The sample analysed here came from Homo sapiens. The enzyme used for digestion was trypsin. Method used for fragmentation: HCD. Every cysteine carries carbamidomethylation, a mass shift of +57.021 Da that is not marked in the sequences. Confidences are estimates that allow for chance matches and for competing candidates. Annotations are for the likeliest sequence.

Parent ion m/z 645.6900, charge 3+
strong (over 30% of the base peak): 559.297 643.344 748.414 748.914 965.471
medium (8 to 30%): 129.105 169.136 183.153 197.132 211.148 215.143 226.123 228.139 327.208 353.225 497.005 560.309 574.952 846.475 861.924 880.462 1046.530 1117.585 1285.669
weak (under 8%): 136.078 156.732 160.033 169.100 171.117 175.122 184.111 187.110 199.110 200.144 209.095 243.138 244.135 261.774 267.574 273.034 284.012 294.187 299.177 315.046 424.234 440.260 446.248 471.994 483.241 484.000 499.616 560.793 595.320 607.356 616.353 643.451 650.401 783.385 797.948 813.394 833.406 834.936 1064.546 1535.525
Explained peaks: {"175.122": "y1", "446.248": "y7++", "1117.585": "y9", "559.297": "y9++", "1285.669": "y11", "643.344": "y11++", "748.414": "y13++", "797.948": "y14++", "846.475": "y15++", "607.356": "y16+++", "244.135": "b2", "440.260": "b4", "650.401": "b6", "226.123": "b2-H2O", "169.100": "int. PA", "169.136": "int. PV-CO", "183.153": "int. PL-CO", "197.132": "int. PV", "211.148": "int. PL", "294.187": "int. PVP", "748.914": "y13++ isotope"}
Assignment: DKPVPLPAPEMTVKQER (confidence 99%)
Calculated mass: 1934.0295 Da
Intensity explained: 59%
Bond coverage: 8 of 16
Species: Homo sapiens
Residues the ladder does not order: P5-L6, P7-A8, P9-E10, M11-E16